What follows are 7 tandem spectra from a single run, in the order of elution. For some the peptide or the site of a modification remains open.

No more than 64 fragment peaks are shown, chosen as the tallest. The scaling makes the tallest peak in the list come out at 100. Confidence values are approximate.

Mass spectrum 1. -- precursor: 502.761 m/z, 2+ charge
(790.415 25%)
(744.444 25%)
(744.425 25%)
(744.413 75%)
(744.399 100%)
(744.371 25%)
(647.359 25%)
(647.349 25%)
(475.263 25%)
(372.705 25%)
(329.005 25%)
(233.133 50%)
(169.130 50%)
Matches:
  M[+15.9949]IPTADKGR	0.75
  anything else	0.25
Annotation: 475.263 y4+, 647.349 y6+, 744.399 y7+, 372.705 y7++, 233.133 a2+

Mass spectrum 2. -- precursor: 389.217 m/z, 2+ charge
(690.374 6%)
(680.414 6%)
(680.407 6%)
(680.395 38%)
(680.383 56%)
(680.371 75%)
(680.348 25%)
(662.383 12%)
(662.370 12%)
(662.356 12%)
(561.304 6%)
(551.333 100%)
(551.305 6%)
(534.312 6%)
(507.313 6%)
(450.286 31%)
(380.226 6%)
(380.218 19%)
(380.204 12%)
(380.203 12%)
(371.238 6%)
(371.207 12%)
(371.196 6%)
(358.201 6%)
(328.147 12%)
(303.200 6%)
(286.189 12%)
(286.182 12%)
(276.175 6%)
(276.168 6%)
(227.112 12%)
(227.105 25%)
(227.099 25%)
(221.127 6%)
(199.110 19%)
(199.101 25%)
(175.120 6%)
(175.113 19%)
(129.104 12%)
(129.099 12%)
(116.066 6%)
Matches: no reliable match

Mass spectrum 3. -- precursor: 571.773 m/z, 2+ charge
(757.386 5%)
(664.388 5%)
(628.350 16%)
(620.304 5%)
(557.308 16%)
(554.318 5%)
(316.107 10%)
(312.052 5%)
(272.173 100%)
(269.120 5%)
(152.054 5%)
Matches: not identified

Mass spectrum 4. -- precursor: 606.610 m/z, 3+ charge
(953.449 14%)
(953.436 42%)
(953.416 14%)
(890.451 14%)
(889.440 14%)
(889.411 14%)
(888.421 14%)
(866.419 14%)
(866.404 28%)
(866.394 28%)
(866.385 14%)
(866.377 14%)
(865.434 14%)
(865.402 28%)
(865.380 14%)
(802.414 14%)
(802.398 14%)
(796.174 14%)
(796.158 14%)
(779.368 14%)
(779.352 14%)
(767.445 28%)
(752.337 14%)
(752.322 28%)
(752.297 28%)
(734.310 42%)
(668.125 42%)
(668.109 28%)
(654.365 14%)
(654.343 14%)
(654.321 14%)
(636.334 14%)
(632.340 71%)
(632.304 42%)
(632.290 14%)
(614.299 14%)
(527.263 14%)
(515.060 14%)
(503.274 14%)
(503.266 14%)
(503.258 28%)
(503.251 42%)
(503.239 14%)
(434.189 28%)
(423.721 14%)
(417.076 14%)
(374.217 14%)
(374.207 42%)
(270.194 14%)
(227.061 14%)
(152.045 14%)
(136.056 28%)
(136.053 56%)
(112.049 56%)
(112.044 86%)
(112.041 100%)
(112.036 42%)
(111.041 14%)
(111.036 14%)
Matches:
  RLS[+79.9663]NSNLSSM[+15.9949]EEGAAR	0.50
  RLSNS[+79.9663]NLSSM[+15.9949]EEGAAR	0.35
  anything else	0.15
Taxon: Chlamydomonas reinhardtii
Annotation, taking the likeliest candidate: 374.217 y4+, 503.258 y5+, 632.304 y6+, 779.352 y7+, 866.377 y8+, 953.416 y9+, 270.194 b2+, 752.297 b6+, 865.402 b7+, 614.299 y6-H2O+, 889.411 y9-CH4SO+, 654.321 b6-H3PO4+, 734.310 b6-H2O+

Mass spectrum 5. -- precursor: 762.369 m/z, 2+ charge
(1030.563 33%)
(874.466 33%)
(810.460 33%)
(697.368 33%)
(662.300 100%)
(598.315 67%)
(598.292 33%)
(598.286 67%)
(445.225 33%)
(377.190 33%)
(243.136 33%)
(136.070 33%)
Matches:
  LEHFVAIWS[+79.9663]WR	0.35
  anything else	0.65
Annotation: 243.136 b2+, 697.368 b6+, 810.460 b7+

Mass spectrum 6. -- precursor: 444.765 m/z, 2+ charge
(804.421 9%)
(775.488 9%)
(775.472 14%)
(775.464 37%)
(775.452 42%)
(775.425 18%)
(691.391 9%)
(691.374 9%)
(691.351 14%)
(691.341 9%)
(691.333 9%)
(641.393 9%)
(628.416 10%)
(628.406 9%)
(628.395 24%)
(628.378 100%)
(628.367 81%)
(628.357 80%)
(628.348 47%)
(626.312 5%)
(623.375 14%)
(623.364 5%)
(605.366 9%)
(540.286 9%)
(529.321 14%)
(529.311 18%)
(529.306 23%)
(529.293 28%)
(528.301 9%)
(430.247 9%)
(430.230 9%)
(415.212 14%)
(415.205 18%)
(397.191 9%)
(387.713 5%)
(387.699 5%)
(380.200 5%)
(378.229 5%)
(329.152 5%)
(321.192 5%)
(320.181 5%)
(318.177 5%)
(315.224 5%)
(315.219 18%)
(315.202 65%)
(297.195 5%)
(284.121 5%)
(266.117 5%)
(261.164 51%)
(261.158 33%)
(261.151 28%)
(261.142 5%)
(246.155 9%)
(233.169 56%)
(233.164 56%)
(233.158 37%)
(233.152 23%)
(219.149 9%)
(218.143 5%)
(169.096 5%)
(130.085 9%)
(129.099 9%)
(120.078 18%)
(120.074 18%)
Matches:
  IFVVDPAK	0.85
  anything else	0.15
PTMs: none
Taxon: Chlamydomonas reinhardtii
Residues the ladder does not order: P6-K8
Annotation: 315.202 y3+, 430.230 y4+, 529.293 y5+, 628.367 y6+, 775.425 y7+, 261.158 b2+, 130.085 y1-NH3+, 233.164 a2+, 284.121 internal DPA, 120.078 immonium F

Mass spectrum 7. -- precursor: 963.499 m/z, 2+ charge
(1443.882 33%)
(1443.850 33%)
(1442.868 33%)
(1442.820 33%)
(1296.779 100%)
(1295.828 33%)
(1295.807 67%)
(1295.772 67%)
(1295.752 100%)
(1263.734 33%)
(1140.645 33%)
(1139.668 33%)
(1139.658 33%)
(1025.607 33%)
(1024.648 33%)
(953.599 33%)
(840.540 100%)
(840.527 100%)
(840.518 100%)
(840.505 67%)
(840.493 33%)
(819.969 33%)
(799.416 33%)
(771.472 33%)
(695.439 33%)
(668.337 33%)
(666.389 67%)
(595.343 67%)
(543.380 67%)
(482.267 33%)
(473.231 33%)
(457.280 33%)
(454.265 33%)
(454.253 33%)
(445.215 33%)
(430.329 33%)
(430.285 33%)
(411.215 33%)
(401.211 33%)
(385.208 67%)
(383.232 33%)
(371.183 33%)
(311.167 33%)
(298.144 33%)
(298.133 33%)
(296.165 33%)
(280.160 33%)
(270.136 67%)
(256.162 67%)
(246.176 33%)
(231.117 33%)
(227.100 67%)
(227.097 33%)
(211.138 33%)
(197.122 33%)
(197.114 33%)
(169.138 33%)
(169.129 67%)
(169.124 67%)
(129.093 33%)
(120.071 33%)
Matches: unknown

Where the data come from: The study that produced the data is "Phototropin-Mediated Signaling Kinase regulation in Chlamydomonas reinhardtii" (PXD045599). Derived from Chlamydomonas reinhardtii. For digestion, trypsin was used. Recorded on TripleTOF 5600.